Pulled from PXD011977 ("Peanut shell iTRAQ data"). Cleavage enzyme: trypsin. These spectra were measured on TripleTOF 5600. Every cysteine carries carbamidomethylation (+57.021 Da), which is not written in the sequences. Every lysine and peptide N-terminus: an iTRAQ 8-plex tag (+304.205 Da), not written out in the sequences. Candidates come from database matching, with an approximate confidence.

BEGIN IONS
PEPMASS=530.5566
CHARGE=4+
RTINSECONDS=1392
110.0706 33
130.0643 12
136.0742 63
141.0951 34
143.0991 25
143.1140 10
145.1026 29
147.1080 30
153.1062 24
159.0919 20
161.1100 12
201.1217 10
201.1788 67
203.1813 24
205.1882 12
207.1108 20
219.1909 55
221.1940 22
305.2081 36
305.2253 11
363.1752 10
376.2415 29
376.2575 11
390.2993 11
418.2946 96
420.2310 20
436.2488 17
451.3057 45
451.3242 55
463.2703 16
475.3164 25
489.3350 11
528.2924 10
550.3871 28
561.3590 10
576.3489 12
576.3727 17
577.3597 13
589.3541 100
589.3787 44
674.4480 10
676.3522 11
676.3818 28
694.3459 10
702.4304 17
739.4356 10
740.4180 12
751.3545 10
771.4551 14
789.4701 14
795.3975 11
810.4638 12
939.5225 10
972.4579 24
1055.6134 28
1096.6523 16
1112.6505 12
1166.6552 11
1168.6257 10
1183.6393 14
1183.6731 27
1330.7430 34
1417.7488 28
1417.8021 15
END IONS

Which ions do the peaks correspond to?
mz,ion
451.3242,y1
1055.6134,y6
1183.6731,y7
1330.7430,y8
1417.7488,y9
418.2946,b1
475.3164,b2
589.3541,b3
789.4701,b5
1166.6552,y7-17
771.4551,b5-18
390.2993,a1
561.3590,a3
136.0742,imm Y

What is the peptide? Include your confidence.
LGNLSFQSYRPTK
Probability: 0.99
Close rivals: nothing close

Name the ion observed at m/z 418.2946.
The ion b1 gives the peak at m/z 418.2946; it corresponds to the first residue (L), charge 1+.

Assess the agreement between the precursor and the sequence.
Error in ppm: -3.5 (calculated m/z 530.5585).